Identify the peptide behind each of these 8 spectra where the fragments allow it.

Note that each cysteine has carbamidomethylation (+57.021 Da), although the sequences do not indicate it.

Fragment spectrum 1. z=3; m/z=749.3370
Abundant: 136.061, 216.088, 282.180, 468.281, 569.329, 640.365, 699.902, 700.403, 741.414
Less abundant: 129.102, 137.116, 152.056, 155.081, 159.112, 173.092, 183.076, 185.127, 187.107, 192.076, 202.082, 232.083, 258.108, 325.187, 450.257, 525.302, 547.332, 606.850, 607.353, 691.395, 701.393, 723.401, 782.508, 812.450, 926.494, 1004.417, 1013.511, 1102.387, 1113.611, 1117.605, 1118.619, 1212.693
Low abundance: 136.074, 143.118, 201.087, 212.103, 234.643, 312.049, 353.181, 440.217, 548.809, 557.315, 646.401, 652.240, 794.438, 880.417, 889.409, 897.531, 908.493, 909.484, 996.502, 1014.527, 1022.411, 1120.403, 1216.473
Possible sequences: {"EAGLS[+79.9663]QSHDDLSNATATPSVR[+10.0083]": 0.75, "EAGLSQS[+79.9663]HDDLSNATATPSVR[+10.0083]": 0.25}
Same sequence; the site is what is uncertain.
Labelled peaks, assuming the first: 185.127 -> y1 | 468.281 -> y4 | 234.643 -> y4^2+ | 569.329 -> y5 | 640.365 -> y6 | 741.414 -> y7 | 812.450 -> y8 | 926.494 -> y9 | 201.087 -> b2 | 258.108 -> b3 | 1120.403 -> b10 | 723.401 -> y7-H2O | 794.438 -> y8-H2O | 908.493 -> y9-H2O | 996.502 -> y10-NH3 | 183.076 -> b2-H2O | 353.181 -> b4-H2O | 440.217 -> b5-H3PO4 | 1022.411 -> b10-H3PO4 | 1102.387 -> b10-H2O | 652.240 -> b12-NH3^2+ | 889.409 -> b18-H3PO4^2+ | 173.092 -> a2 | 909.484 -> y9-H2O isotope

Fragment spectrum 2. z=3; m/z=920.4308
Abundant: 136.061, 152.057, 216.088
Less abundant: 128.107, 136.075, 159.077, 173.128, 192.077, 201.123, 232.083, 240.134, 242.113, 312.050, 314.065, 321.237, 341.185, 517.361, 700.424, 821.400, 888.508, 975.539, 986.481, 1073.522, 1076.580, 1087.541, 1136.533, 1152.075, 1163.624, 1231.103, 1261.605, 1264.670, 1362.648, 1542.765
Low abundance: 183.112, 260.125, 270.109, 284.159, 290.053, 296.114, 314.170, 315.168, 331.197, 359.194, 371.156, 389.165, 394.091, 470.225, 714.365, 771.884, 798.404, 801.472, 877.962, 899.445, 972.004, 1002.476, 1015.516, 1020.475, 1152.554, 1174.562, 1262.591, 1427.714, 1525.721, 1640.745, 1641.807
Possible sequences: {"VTGTEGSSSTLVDYTSTSSTGGS[+79.9663]PVR[+10.0083]K[+8.0142]": 0.99}
Labelled peaks: 321.237 -> y2 | 517.361 -> y4 | 798.404 -> y7 | 899.445 -> y8 | 986.481 -> y9 | 1073.522 -> y10 | 1174.562 -> y11 | 1261.605 -> y12 | 1362.648 -> y13 | 1525.721 -> y14 | 1640.745 -> y15 | 1136.533 -> y22^2+ | 201.123 -> b2 | 359.194 -> b4 | 1020.475 -> b11 | 700.424 -> y7-H3PO4 | 801.472 -> y8-H3PO4 | 888.508 -> y9-H3PO4 | 975.539 -> y10-H3PO4 | 1076.580 -> y11-H3PO4 | 1163.624 -> y12-H3PO4 | 1264.670 -> y13-H3PO4 | 1427.714 -> y14-H3PO4 | 714.365 -> y14-H3PO4^2+ | 1542.765 -> y15-H3PO4 | 771.884 -> y15-H3PO4^2+ | 1641.807 -> y16-H3PO4 | 821.400 -> y16-H3PO4^2+ | 877.962 -> y17-H3PO4^2+ | 972.004 -> y19-H3PO4^2+ | 1015.516 -> y20-H3PO4^2+ | 1087.541 -> y22-H3PO4^2+ | 1152.075 -> y23-H3PO4^2+ | 1231.103 -> y25-H3PO4^2+ | 183.112 -> b2-H2O | 240.134 -> b3-H2O | 341.185 -> b4-H2O | 470.225 -> b5-H2O | 1002.476 -> b11-H2O | 173.128 -> a2 | 331.197 -> a4 | 159.077 -> int TG | 242.113 -> int TGT-H2O | 260.125 -> int TGT | 389.165 -> int TGTE | 136.075 -> Imm-Y | 1262.591 -> y12 isotope

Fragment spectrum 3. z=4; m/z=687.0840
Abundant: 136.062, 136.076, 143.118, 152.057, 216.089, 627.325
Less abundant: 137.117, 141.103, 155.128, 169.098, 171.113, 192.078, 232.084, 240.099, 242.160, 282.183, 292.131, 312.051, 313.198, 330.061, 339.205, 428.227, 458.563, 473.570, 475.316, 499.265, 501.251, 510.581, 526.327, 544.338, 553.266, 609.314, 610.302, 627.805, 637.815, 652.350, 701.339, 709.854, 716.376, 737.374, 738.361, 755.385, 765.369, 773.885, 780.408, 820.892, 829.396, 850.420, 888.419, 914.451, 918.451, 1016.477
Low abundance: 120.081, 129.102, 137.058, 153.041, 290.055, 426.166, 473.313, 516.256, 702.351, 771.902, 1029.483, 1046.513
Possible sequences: {"AVPALGK[+8.0142]S[+79.9663]PPHHSGFQQYQQADASK[+8.0142]": 0.80, "AVPALGK[+8.0142]SPPHHS[+79.9663]GFQQYQQADASK[+8.0142]": 0.20}
Same sequence; the site is what is uncertain.
Labelled peaks, assuming the first: 155.128 -> y1 | 242.160 -> y2 | 313.198 -> y3 | 428.227 -> y4 | 499.265 -> y5 | 627.325 -> y6 | 755.385 -> y7 | 918.451 -> y8 | 1046.513 -> y9 | 171.113 -> b2 | 339.205 -> b4 | 850.420 -> b16^2+ | 914.451 -> b17^2+ | 137.117 -> y1-H2O | 609.314 -> y6-H2O | 610.302 -> y6-NH3 | 737.374 -> y7-H2O | 738.361 -> y7-NH3 | 1029.483 -> y9-NH3 | 143.118 -> a2 | 282.183 -> int PAL | 292.131 -> int SGF | 475.316 -> int PALGK[+8.0142] | 120.081 -> Imm-F | 136.076 -> Imm-Y

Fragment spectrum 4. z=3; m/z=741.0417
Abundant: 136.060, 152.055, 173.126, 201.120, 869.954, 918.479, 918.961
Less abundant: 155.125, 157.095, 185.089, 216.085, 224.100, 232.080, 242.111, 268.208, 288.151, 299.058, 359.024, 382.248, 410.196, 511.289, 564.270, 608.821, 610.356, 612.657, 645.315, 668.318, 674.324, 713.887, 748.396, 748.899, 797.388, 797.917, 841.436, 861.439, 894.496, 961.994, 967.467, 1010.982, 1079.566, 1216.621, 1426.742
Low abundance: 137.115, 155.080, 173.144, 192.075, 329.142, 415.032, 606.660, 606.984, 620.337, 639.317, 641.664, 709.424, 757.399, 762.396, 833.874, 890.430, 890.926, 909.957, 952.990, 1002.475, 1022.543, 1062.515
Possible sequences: {"TVSPGSVS[+79.9663]PIHGQGQVVENLK[+8.0142]": 0.98}
Labelled peaks: 155.125 -> y1 | 268.208 -> y2 | 382.248 -> y3 | 511.289 -> y4 | 610.356 -> y5 | 709.424 -> y6 | 894.496 -> y8 | 1022.543 -> y9 | 1079.566 -> y10 | 1216.621 -> y11 | 608.821 -> y11^2+ | 1426.742 -> y13 | 713.887 -> y13^2+ | 797.388 -> y14^2+ | 890.430 -> y16^2+ | 918.961 -> y17^2+ | 967.467 -> y18^2+ | 645.315 -> y18^3+ | 1010.982 -> y19^2+ | 674.324 -> y19^3+ | 201.120 -> b2 | 288.151 -> b3 | 137.115 -> y1-H2O | 748.396 -> y14-H3PO4^2+ | 797.917 -> y15-H3PO4^2+ | 841.436 -> y16-H3PO4^2+ | 869.954 -> y17-H3PO4^2+ | 909.957 -> y17-H2O^2+ | 918.479 -> y18-H3PO4^2+ | 961.994 -> y19-H3PO4^2+ | 1002.475 -> y19-NH3^2+ | 173.126 -> a2 | 155.080 -> int PG | 157.095 -> int SP-CO | 185.089 -> int SP | 224.100 -> int SPG-H2O | 242.111 -> int SPG | 329.142 -> int SPGS | 748.899 -> y14-H3PO4^2+ isotope | 890.926 -> y16^2+ isotope

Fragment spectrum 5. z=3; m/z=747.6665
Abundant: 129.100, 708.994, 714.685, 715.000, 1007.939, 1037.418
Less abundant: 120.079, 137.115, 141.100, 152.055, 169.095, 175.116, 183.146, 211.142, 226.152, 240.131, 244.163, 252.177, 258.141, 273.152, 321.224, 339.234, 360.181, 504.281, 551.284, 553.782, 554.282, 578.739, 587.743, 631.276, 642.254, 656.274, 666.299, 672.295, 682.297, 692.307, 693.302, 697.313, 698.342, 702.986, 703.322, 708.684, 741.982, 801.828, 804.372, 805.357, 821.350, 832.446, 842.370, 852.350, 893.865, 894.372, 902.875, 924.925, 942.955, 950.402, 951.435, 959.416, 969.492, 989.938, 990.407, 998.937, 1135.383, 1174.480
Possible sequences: {"KPLTTSGFHHSEEGTSSSGS[+79.9663]K": 0.60, "KPLTTSGFHHSEEGTSSS[+79.9663]GSK": 0.20, "KPLTTSGFHHSEEGTS[+79.9663]SSGSK": 0.10, "KPLTTSGFHHSEEGTSS[+79.9663]SGSK": 0.05}
Same sequence; the site is what is uncertain.
Labelled peaks, assuming the first: 1135.383 -> y11 | 226.152 -> b2 | 339.234 -> b3 | 832.446 -> b8 | 969.492 -> b9 | 553.782 -> b10^2+ | 805.357 -> b15^2+ | 129.100 -> y1-H2O | 273.152 -> y3-H3PO4 | 360.181 -> y4-H3PO4 | 692.307 -> y8-H3PO4 | 821.350 -> y9-H3PO4 | 950.402 -> y10-H3PO4 | 1037.418 -> y11-H3PO4 | 1174.480 -> y12-H3PO4 | 587.743 -> y12-H3PO4^2+ | 656.274 -> y13-H3PO4^2+ | 801.828 -> y16-H3PO4^2+ | 852.350 -> y17-H3PO4^2+ | 902.875 -> y18-H3PO4^2+ | 959.416 -> y19-H3PO4^2+ | 1007.939 -> y20-H3PO4^2+ | 321.224 -> b3-H2O | 998.937 -> b20-H3PO4^2+ | 715.000 -> p-H3PO4^3+ | 741.982 -> p-NH3^3+ | 183.146 -> int PL-CO | 211.142 -> int PL | 120.079 -> Imm-F | 554.282 -> b10^2+ isotope | 693.302 -> y8-H3PO4 isotope

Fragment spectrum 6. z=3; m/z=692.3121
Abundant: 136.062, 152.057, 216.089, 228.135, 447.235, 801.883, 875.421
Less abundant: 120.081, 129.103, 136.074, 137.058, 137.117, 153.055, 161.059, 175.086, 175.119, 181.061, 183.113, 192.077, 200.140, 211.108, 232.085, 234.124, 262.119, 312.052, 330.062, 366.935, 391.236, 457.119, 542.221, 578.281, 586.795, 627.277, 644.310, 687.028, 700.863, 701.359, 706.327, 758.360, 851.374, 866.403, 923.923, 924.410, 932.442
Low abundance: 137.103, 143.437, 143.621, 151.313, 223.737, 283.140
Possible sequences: {"INFSDLDQRS[+79.9663]IGSDSQGR": 0.90, "INFSDLDQRSIGS[+79.9663]DSQGR": 0.10}
Same sequence; the site is what is uncertain.
Labelled peaks, assuming the first: 175.119 -> y1 | 447.235 -> y4 | 706.327 -> y7 | 924.410 -> y16^2+ | 228.135 -> b2 | 586.795 -> y11-H3PO4^2+ | 627.277 -> y11-NH3^2+ | 644.310 -> y12-H3PO4^2+ | 700.863 -> y13-H3PO4^2+ | 758.360 -> y14-H3PO4^2+ | 801.883 -> y15-H3PO4^2+ | 875.421 -> y16-H3PO4^2+ | 932.442 -> y17-H3PO4^2+ | 211.108 -> b2-NH3 | 200.140 -> a2 | 120.081 -> Imm-F | 701.359 -> y13-H3PO4^2+ isotope

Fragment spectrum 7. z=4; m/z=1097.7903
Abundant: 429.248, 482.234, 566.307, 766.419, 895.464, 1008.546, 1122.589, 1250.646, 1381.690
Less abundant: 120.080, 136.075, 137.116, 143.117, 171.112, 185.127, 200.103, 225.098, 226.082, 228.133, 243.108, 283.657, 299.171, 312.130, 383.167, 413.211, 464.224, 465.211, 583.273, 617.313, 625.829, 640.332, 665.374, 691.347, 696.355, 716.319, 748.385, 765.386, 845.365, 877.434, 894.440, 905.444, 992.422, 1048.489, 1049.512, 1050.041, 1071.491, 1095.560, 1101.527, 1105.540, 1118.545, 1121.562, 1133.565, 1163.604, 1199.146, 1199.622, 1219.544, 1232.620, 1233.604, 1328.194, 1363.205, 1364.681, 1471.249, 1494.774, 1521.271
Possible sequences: {"VAQNS[+79.9663]PSVENIQTSQAEQAK[+8.0142]PLQEDILMQNIETVHPFR[+10.0083]": 0.90, "VAQNSPS[+79.9663]VENIQTSQAEQAK[+8.0142]PLQEDILMQNIETVHPFR[+10.0083]": 0.05}
Same sequence; the site is what is uncertain.
Labelled peaks, assuming the first: 185.127 -> y1 | 429.248 -> y3 | 566.307 -> y4 | 283.657 -> y4^2+ | 665.374 -> y5 | 766.419 -> y6 | 895.464 -> y7 | 1008.546 -> y8 | 1122.589 -> y9 | 1250.646 -> y10 | 625.829 -> y10^2+ | 1381.690 -> y11 | 691.347 -> y11^2+ | 1494.774 -> y12 | 1095.560 -> y18^2+ | 1199.146 -> y20^2+ | 1363.205 -> y23^2+ | 1521.271 -> y26^2+ | 171.112 -> b2 | 299.171 -> b3 | 413.211 -> b4 | 1219.544 -> b11 | 617.313 -> y10-NH3^2+ | 482.234 -> b5-H3PO4 | 765.386 -> b8-H3PO4 | 894.440 -> b9-H3PO4 | 1121.562 -> b11-H3PO4 | 143.117 -> a2 | 200.103 -> int AQ | 228.133 -> int NI | 243.108 -> int QN | 583.273 -> int PLQED | 640.332 -> int PSVENI | 696.355 -> int PLQEDI | 120.080 -> Imm-F

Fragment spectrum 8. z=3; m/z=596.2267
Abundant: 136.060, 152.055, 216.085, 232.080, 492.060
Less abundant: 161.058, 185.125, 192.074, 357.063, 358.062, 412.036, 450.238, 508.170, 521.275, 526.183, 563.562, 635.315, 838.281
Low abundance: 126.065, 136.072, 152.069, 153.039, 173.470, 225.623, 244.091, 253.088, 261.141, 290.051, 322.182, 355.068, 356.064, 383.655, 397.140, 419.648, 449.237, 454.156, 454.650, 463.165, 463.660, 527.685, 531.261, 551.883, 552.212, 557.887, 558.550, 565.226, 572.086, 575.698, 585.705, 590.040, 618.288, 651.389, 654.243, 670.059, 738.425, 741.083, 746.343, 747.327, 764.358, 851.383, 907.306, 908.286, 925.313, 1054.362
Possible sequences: {"HDDGTQS[+79.9663]DSENAGAHR[+10.0083]": 0.98}
Labelled peaks: 185.125 -> y1 | 322.182 -> y2 | 450.238 -> y4 | 225.623 -> y4^2+ | 521.275 -> y5 | 261.141 -> y5^2+ | 635.315 -> y6 | 764.358 -> y7 | 851.383 -> y8 | 253.088 -> b2 | 526.183 -> b5 | 654.243 -> b6 | 618.288 -> y6-NH3 | 746.343 -> y7-H2O | 747.327 -> y7-NH3 | 508.170 -> b5-H2O | 838.281 -> b8-H3PO4 | 419.648 -> b8-H3PO4^2+ | 925.313 -> b9-H3PO4 | 463.165 -> b9-H3PO4^2+ | 1054.362 -> b10-H3PO4 | 527.685 -> b10-H3PO4^2+ | 563.562 -> p-H3PO4^3+ | 463.660 -> b9-H3PO4^2+ isotope

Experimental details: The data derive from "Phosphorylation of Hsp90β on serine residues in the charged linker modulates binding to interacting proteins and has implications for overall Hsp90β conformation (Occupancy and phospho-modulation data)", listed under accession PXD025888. The sample under study is from Homo sapiens. Instrument used: Orbitrap Fusion.